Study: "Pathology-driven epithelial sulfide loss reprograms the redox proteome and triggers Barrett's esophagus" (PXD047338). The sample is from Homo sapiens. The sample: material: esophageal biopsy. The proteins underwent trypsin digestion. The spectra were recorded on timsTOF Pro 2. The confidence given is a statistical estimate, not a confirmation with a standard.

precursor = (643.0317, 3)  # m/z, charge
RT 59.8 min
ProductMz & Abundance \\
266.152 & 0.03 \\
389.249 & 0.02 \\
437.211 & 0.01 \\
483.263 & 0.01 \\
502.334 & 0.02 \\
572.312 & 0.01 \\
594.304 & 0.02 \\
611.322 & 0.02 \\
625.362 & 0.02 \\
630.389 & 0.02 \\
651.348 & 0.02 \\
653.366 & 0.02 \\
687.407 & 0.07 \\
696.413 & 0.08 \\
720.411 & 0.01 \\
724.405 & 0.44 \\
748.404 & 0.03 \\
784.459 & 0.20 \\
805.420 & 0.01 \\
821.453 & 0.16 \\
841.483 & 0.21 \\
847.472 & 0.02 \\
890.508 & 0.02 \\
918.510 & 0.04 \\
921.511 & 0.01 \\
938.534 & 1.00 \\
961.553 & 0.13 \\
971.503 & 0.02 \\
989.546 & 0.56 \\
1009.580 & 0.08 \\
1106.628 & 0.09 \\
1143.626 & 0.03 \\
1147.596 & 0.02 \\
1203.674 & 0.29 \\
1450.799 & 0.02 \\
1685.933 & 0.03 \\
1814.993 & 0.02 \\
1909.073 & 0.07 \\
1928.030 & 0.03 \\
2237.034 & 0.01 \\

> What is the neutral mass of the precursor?
Neutral mass: 1926.073 Da; formula: (m/z − 1.00728) × 3.

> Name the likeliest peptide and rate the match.
LQSRPAAPPAPGPGQLTLR
Confidence in the match: secure

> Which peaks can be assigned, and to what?
938.534  y9
989.546  b10
724.405  b7
1203.674  y12
841.483  y8
784.459  y7
821.453  b8
961.553  a10
1106.628  y11
696.413  a7
1009.580  y10
687.407  y6
918.510  b9
1685.933  y17
1143.626  b12
630.389  y5
653.366  b6
389.249  y3
502.334  y4
921.511  y9-NH3
572.312  b12^2+
437.211  internal-PGPGQ

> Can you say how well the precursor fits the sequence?
Compared with the calculated m/z (643.0339), the error amounts to -3.5 ppm.